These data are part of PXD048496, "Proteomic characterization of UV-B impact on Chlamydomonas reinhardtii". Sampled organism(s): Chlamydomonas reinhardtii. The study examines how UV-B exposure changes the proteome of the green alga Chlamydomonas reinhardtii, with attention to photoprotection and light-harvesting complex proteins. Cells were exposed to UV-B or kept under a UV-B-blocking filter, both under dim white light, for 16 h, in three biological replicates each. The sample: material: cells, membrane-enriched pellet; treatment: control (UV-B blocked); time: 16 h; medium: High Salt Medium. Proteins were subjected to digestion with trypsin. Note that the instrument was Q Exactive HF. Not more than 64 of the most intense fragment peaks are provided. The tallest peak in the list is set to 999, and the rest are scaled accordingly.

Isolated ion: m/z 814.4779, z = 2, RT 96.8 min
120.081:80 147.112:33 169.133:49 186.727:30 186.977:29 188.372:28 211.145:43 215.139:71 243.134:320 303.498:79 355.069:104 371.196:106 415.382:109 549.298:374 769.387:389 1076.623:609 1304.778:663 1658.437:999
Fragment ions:
ion	m/z
imm. F	120.08
y1	147.11
a2	215.14
b2	243.13
y9	1076.62
Peptide candidates:
* IELPVPVYNPLVFK (60%)